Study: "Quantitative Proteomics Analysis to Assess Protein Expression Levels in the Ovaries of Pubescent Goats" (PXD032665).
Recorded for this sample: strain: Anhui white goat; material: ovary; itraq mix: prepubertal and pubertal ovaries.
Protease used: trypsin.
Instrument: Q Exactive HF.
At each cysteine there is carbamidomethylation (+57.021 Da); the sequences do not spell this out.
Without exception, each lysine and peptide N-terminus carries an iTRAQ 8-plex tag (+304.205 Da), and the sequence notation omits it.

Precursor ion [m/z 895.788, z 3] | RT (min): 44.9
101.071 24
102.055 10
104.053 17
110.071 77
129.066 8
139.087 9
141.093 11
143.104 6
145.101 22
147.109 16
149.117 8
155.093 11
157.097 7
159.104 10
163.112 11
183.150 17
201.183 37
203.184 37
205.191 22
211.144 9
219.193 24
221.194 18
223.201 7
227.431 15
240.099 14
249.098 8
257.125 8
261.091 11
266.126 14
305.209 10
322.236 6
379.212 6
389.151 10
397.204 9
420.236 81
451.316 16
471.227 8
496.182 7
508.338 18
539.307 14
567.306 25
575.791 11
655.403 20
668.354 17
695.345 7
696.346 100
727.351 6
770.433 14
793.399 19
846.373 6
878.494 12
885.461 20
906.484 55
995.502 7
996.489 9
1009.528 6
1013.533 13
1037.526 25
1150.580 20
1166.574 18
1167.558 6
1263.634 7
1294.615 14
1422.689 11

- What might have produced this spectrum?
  {"DFEPIMEQQIHQDDFGK": "99%"}

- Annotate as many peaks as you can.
  imm(Q) 101.071
imm(E) 102.055
imm(M) 104.053
imm(H) 110.071
PI-CO internal 183.150
PI internal 211.144
QQ internal 257.125
ME internal 261.091
HQ internal 266.126
tag ion 305.209
b1+ 420.236
y1+ 451.316
EPIM internal 471.227
y2+ 508.338
a2+ 539.307
b2+ 567.306
y7++ 575.791
y3+ 655.403
a3+ 668.354
b3+ 696.346
y4+ 770.433
b4+ 793.399
a5+ 878.494
y5+ 885.461
b5+ 906.484
y14++ 995.502
y6-NH3+ 996.489
a6+ 1009.528
b6+ 1037.526
y7+ 1150.580
b7+ 1166.574
b8+ 1294.615
b9+ 1422.689